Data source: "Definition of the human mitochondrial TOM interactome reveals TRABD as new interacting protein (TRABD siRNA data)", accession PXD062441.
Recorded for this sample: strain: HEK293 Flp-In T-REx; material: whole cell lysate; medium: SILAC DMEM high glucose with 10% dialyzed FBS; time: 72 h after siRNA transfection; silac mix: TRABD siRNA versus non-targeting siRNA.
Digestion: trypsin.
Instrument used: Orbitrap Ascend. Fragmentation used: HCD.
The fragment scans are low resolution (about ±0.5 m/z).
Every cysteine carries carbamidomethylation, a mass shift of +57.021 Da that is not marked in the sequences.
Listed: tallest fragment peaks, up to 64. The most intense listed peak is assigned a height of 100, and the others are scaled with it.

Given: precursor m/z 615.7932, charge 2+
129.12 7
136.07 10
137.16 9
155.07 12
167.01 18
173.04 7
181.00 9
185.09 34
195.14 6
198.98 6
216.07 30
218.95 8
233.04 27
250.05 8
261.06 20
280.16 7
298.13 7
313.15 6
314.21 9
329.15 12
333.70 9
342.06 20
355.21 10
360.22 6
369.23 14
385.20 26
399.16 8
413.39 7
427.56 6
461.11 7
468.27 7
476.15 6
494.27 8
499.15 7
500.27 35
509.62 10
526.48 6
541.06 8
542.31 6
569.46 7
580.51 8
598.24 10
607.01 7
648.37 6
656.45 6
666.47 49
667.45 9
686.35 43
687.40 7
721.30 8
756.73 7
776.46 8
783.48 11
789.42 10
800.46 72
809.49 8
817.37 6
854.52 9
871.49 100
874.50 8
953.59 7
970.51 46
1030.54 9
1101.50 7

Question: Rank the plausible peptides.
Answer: EMVANWDSLR(+10) - 99%

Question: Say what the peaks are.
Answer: y1 at 185.09 | a2 at 233.04 | b2 at 261.06 | y2-H2O at 280.16 | y2 at 298.13 | b3-H2O at 342.06 | b3 at 360.22 | y3 at 385.20 | y4 at 500.27 | y9-H2O²⁺ at 542.31 | y5 at 686.35 | y5 iso1 at 687.40 | y6 at 800.46 | y7 at 871.49 | y8 at 970.51 | y9 at 1101.50

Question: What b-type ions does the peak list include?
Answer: b2 and b3.